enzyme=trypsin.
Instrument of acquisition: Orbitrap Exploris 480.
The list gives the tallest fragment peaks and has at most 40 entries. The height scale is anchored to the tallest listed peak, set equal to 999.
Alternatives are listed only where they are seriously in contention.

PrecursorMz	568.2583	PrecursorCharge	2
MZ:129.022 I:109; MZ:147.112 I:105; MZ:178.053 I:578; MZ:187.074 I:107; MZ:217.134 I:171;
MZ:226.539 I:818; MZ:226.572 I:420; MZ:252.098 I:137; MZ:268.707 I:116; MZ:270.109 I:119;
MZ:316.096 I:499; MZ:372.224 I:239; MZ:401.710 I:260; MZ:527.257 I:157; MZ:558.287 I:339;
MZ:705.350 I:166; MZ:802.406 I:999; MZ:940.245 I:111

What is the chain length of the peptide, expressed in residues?
It has 11 residues.

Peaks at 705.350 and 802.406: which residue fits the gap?
Delta = 97.056; match: proline (P) (residue mass 97.053).

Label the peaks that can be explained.
mz,ion
802.406,y8
316.096,b3-18
558.287,y6
401.710,y8(2+)
372.224,y4
705.350,y7
270.109,b3-64
187.074,b2
147.112,y1

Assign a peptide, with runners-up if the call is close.
EGM[Oxidation]PFGEGPAK, 0.99

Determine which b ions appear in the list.
b2.

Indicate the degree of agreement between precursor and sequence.
The error is +0.4 ppm, given a calculated m/z of 568.2581.

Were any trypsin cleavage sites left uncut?
No missed cleavages.

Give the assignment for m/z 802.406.
m/z 802.406 = y8; the last 8 residues (PFGEGPAK), charge 1+.